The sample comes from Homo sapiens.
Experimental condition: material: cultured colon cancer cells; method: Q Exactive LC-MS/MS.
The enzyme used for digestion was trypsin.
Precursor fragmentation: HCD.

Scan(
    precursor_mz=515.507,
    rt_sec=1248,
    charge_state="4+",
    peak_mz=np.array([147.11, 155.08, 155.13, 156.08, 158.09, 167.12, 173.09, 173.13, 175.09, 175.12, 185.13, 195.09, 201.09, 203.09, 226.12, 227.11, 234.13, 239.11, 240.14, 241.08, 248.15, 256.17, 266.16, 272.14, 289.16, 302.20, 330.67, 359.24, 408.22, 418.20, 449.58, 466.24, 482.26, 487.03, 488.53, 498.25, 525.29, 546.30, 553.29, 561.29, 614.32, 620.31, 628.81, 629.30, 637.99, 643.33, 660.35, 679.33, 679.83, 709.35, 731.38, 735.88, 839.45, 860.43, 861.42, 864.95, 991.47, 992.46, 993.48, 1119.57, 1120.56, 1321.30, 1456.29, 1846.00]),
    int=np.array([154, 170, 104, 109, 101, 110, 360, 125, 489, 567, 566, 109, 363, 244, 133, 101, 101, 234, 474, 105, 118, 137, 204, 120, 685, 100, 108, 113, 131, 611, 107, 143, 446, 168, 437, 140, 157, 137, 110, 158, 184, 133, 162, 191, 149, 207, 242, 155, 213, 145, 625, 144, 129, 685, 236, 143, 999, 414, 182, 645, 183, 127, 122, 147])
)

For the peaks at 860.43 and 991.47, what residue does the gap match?
A gap of 131.04 fits methionine (M), residue mass 131.04.

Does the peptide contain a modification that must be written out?
No modifications to list.

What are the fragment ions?
y1 (175.12); y2 (289.16); y3 (418.20); y4 (546.30); y5 (660.35); y5++ (330.67); y6 (731.38); y7 (860.43); y8 (991.47); y9 (1119.57); y10++ (628.81); y11++ (679.33); y12++ (735.88); y16+++ (643.33); b2 (203.09); y1-NH3 (158.09); y2-NH3 (272.14); a2 (175.09); internal AE-CO (173.09); internal AE (201.09); internal TH (239.11); internal HK (266.16); y11++ 13C (679.83)

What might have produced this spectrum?
1) MAEEKLTHKMEANKENR: almost certain